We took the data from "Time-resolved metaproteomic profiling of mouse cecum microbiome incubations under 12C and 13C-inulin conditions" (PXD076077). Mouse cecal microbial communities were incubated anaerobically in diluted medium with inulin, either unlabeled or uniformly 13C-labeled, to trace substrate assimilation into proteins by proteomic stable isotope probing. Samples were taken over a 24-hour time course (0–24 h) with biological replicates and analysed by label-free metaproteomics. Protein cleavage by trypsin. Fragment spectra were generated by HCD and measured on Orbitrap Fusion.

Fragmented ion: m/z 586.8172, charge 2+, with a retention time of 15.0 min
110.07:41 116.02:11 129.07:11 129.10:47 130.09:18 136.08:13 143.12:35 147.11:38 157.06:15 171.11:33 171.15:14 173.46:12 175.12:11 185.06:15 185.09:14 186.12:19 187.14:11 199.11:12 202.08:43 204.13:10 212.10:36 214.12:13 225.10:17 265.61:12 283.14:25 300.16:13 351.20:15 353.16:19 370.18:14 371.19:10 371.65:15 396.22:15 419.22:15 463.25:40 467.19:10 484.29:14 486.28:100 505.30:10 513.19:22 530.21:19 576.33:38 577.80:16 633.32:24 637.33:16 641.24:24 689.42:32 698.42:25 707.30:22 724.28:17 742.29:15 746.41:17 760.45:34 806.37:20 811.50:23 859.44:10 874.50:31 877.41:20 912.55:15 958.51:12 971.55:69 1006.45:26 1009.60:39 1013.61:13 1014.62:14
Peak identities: 147.11: y1 +K, 463.25: y4 +STQ, 576.33: y5 +I, 689.42: y6 +L, 760.45: y7 +A, 874.50: y8 +N, 971.55: y9 +P, 486.28: y9++, 202.08: b2 +SN, 129.10: y1-H2O, 130.09: y1-NH3, 185.06: b2-NH3, 467.19: b5-NH3, 283.14: int. PNA, 396.22: int. PNAL
Leading candidate: SNPNALISTQK, 99%
Elemental formula: C49H85N15O18 | Backbone bonds with an ion: 7 of 10 | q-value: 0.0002 | Neutral mass: 1171.620 Da | Order not shown by the fragments: S1-N2, S8-Q10